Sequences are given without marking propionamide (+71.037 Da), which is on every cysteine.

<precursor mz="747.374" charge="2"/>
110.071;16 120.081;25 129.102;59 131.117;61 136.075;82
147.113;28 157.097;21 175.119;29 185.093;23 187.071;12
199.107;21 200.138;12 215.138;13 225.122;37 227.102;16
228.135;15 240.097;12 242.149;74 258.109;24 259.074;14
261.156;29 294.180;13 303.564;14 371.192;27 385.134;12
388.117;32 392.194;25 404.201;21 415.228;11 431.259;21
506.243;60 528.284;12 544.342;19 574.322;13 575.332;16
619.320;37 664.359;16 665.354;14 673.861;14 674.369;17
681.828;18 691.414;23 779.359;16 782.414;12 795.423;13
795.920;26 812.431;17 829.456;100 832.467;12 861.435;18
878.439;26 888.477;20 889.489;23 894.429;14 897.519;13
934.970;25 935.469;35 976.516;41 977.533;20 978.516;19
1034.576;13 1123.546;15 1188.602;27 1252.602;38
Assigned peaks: F immonium at 120.081, y1-H2O at 129.102, y1 at 147.113, b2-NH3 at 225.122, b2 at 242.149, y2 at 261.156, b3 at 371.192, y3 at 392.194, y7^2+ at 415.228, y4 at 506.243, y5 at 619.320, y11-H2O^2+ at 681.828, y7-NH3 at 812.431, y7 at 829.456, y8 at 976.516, y9 at 1123.546, y10-CH4SO at 1188.602, y10 at 1252.602
Possible sequences:
* IQEM[Oxidation]FPLLNMNK 0.90
Modified residues: oxidation on M4
Molecular formula: C66H108N16O19S2
Explained intensity: 42%
Bond coverage: 9 of 11
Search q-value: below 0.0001
Protein: Dimethylglycine dehydrogenase (DMGDH, F1MDJ6)
Position in protein: 169-180
Organism: Bos taurus
Observed mass: 1492.733 Da
Order not shown by the fragments: I1-Q2, P6-L7

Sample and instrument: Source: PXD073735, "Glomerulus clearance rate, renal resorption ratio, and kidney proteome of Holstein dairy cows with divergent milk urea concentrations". The analysed material came from Bos taurus. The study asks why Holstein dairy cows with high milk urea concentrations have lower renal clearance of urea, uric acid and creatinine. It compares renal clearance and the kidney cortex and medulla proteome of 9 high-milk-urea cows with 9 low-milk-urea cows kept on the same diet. The peptides come from proteins digested with trypsin. The data come from Q Exactive HF.